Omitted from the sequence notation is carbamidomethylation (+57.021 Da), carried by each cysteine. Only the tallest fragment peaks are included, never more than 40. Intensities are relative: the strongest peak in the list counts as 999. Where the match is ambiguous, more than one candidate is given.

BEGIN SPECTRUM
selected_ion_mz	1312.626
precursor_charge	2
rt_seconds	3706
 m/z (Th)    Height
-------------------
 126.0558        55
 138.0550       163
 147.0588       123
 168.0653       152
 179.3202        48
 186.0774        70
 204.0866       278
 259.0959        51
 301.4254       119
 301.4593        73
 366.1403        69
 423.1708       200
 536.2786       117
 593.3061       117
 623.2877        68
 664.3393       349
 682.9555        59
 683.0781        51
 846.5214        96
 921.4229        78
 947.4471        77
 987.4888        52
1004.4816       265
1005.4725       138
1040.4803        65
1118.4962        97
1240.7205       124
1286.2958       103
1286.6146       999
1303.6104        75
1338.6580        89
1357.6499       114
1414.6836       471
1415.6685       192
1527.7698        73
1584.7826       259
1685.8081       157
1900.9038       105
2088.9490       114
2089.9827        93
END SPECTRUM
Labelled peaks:
y4: 536.2786
y5: 593.3061
y6: 664.3393
y9: 947.4471
y10: 1004.4816
y13: 1286.6146
y14: 1357.6499
y15: 1414.6836
y16: 1527.7698
y17: 1584.7826
y18: 1685.8081
y20: 1900.9038
b3: 423.1708
b5: 623.2877
b9: 1040.4803
b13: 1338.6580
b22: 2088.9490
b8-H2O: 921.4229
precursor-H2O²⁺: 1303.6104
Best candidate: (carb)-TFMLSTSQTGLGAPANGPADAGPYTR
Conf.: 0.80

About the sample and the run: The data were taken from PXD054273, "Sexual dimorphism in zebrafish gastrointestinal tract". Sample from Danio rerio. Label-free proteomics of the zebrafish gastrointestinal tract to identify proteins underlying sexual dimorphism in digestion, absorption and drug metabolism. Conditions of this sample: material: gastrointestinal tract. Cleaved with trypsin. MS2 spectra: HCD, acquired on Q Exactive HF.